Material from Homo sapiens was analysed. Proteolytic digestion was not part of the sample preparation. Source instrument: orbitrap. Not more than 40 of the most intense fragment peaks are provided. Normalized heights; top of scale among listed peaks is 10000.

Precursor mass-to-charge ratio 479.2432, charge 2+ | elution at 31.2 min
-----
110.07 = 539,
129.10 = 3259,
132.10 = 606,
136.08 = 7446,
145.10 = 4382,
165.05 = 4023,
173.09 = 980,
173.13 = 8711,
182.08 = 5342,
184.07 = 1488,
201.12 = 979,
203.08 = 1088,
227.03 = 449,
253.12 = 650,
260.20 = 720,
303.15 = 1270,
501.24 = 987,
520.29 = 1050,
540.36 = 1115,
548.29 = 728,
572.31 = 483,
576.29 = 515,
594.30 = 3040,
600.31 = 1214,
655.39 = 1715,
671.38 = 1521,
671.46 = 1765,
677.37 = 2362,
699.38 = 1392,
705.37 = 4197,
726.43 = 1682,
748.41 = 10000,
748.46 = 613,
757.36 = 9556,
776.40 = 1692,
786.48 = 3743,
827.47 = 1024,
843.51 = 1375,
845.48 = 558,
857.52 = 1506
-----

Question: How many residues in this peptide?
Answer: 9 residues long.

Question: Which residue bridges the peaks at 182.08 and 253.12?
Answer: The residue matching the gap of 71.04 is alanine (A), residue mass 71.04.

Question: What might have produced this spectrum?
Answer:
1) SLYRAGGAY - 99%

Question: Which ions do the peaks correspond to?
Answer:
  136.08 imm. Y
  173.13 a2
  182.08 y1
  201.12 b2
  253.12 y2
  520.29 b4
  594.30 y6
  677.37 a7
  705.37 b7
  748.41 a8
  757.36 y7
  776.40 b8
Probably co-isolated: TADGRVVKL (2+, m/z 479.79): y1 132.10, b2 173.09, y2 260.20, b5 501.24, b6 600.31, y6 671.46, b7 699.38, y7 786.48, b8 827.47, y8 857.52